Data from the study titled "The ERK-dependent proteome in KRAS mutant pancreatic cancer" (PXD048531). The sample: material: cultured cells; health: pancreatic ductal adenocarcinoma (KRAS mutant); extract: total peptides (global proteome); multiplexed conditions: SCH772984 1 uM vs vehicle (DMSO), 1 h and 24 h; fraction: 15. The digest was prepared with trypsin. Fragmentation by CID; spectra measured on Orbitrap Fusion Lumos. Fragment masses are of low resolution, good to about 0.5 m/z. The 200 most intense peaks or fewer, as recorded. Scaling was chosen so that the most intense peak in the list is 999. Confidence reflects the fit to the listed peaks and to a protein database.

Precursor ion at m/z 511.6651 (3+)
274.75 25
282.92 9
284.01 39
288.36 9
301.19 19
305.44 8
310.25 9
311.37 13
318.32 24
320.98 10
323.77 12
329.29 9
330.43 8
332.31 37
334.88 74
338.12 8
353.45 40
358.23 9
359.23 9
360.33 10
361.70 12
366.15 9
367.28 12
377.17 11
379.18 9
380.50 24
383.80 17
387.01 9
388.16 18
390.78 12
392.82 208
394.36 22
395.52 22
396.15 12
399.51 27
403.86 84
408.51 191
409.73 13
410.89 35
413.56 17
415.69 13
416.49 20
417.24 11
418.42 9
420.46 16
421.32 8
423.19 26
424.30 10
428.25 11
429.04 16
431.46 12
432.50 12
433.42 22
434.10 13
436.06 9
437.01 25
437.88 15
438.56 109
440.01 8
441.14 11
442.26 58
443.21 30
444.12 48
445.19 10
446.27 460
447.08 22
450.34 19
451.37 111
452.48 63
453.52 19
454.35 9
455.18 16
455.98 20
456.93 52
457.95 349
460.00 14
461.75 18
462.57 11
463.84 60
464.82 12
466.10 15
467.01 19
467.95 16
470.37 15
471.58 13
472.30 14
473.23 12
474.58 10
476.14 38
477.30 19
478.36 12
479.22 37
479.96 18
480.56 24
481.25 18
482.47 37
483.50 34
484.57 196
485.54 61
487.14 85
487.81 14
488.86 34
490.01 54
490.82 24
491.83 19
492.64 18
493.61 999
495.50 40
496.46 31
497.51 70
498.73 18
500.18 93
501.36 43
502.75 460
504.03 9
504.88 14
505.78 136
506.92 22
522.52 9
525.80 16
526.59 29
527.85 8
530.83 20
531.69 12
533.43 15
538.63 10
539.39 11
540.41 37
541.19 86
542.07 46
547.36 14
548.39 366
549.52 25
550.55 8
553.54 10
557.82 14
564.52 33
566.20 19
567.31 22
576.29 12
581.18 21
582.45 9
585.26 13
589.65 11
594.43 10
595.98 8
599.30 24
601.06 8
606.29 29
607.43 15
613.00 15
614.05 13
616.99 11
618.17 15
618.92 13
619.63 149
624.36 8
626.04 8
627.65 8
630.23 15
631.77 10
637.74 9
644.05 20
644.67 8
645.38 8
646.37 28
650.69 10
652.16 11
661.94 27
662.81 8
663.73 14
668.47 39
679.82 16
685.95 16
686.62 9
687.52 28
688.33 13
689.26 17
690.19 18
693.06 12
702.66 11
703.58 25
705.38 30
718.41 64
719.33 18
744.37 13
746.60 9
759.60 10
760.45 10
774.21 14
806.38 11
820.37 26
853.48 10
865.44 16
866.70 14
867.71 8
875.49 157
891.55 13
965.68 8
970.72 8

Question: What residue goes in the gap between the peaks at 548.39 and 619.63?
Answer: The two peaks differ by 71.24; this matches alanine (A), residue mass 71.04.

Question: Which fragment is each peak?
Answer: y1+ +K[+304.2071] 451.37 | y2+ +P 548.39 | y3+ +A 619.63 | y4+ +V 718.41 | b3+ +[+304.2071]-LLH 668.47 | b4++ +F 408.51 | b5++ +V 457.95 | b6++ +A 493.61 | b6-H2O++ 484.57 | p-H2O+++ 505.78 | y2+ M+1 549.52 | y4+ M+1 719.33

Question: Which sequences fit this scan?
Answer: [+304.2071]-LLHFVAPK[+304.2071] 95%